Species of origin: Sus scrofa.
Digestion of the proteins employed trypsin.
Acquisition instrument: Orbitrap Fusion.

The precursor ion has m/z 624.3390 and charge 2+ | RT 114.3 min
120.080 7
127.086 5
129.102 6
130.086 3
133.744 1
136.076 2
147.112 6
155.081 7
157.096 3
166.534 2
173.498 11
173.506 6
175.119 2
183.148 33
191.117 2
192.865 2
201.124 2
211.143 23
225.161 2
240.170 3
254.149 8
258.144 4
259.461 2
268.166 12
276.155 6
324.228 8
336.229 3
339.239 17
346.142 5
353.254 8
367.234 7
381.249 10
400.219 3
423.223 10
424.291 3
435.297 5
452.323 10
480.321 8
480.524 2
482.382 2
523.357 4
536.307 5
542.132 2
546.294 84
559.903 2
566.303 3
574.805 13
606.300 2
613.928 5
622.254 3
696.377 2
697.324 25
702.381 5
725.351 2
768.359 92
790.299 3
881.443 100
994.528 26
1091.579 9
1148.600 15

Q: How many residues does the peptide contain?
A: 11 amino acid residues.

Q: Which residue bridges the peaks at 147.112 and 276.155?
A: Spacing 129.043 -> glutamate (E), residue mass 129.043.

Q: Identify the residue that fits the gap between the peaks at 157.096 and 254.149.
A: The step is 97.053; proline (P) has residue mass 97.053 and matches it.

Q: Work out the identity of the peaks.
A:
y1 147.112
y2 276.155
y3 423.223
y4 536.307
y5 697.324
y6 768.359
y7 881.443
y8 994.528
y9 1091.579
y9^2 546.294
y10 1148.600
y10^2 574.805
b2 157.096
b3 254.149
b4 367.234
b5 480.321
y1-NH3 130.086
y2-H2O 258.144
a2 129.102
a4 339.239
a5 452.323
internal GP-CO 127.086
internal GP 155.081
internal PL-CO 183.148
internal PL 211.143
internal GPL 268.166
internal PLL 324.228
internal LAC[Carboxymethyl] 346.142
internal GPLL 381.249
immonium F 120.080

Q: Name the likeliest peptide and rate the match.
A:
1. VGPLLAC[Carboxymethyl]LFEK - 0.99